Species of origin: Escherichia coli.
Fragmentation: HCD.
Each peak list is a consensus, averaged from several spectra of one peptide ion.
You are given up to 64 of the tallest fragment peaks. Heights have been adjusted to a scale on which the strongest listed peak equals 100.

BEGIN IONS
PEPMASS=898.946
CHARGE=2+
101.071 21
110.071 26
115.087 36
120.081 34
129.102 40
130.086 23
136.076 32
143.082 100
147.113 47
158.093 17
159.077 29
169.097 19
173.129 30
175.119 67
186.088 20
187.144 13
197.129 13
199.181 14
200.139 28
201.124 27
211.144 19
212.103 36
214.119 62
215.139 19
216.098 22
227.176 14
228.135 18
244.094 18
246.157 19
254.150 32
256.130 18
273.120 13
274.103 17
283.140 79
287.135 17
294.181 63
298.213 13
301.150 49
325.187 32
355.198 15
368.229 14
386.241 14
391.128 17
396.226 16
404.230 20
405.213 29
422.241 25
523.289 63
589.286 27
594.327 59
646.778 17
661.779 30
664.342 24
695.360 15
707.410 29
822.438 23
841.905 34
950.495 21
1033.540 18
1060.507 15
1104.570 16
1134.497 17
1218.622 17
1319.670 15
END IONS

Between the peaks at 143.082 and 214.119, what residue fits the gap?
Observed 71.037, residue mass 71.037, matched to alanine (A).

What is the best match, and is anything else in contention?
AAASLTNAM(+15.99)QDIATQFK
Conf.: very high
Lower-ranked matches: nothing close

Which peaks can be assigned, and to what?
imm(Q) (101.07), a2 (115.09), imm(F) (120.08), y1-H2O (129.10), y1-NH3 (130.09), b2 (143.08), y1 (147.11), int(NA-CO) (158.09), int(AS) (159.08), int(SL-CO) (173.13), int(NA) (186.09), int(LT-CO) (187.14), int(LT-H2O) (197.13), int(SL) (201.12), b3 (214.12), int(LT) (215.14), int(TN) (216.10), int(QD) (244.09), b4-H2O (283.14), int(TNA) (287.14), y2 (294.18), b4 (301.15), int(M(+15.99)QD) (391.13), b5-H2O (396.23), y3-H2O (404.23), y3-NH3 (405.21), y3 (422.24), y4 (523.29), y5 (594.33), y6 (707.41), y7 (822.44), y8 (950.50), y9-CH4SO (1033.54), y10-CH4SO (1104.57), y11-CH4SO (1218.62), y12-CH4SO (1319.67)

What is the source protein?
Molybdate-binding protein ModA (modA, P37329), residues 33 to 49.

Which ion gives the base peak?
Ion: b2. m/z: 143.082. Corresponds to the first 2 residues (AA), charge 1+.

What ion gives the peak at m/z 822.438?
Assignment for m/z 822.438: y7, i.e. the last 7 residues (DIATQFK), charge 1+.

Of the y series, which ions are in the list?
y1, y2, y3, y4, y5, y6, y7 and y8.